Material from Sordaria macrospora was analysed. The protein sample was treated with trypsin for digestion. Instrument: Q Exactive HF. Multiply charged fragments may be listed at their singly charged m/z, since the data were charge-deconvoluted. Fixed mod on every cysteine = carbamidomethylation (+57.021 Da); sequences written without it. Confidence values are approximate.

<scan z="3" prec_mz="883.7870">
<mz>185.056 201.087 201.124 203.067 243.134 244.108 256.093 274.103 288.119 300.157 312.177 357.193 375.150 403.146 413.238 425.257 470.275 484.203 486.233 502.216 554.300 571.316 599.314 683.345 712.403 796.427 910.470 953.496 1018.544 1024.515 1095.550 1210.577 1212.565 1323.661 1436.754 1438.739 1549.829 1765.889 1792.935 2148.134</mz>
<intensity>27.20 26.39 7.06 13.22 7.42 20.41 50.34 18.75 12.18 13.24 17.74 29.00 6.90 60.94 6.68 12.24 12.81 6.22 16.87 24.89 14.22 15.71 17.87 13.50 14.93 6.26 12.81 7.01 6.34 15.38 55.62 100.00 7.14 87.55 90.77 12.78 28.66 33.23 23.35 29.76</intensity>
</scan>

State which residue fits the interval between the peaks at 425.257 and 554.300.
Difference 129.043, in line with glutamate (E) (residue mass 129.043).

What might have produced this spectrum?
- DSAEVIELGWILLDANNLEEIHR (0.99)

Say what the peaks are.
185.06 (b2-H2O), 201.09 (internal AE), 203.07 (b2), 243.13 (internal IE), 244.11 (internal GW), 256.09 (b3-H2O), 274.10 (b3), 288.12 (internal SAE), 300.16 (internal AEV), 312.18 (y2), 357.19 (internal LGW), 375.15 (a4), 403.15 (b4), 413.24 (internal AEVI), 425.26 (y3), 470.28 (internal LGWI), 484.20 (b5-H2O), 486.23 (internal ELGW), 502.22 (b5), 554.30 (y4), 683.35 (y5), 796.43 (y6), 910.47 (y7), 1024.52 (y8), 1095.55 (y9), 1210.58 (y10), 1323.66 (y11), 1436.75 (y12), 1549.83 (y13), 1792.94 (y15), 2148.13 (y18)

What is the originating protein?
Uncharacterized protein (SMACR_06648, A0A8S8ZUL5), residues 33 to 55.

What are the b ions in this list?
b2, b3, b4 and b5.

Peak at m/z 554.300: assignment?
Peak m/z 554.300 -> y4: the last 4 residues (EIHR), charge 1+.

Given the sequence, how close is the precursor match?
We calculate m/z 883.7888, so the error is -2.0 ppm.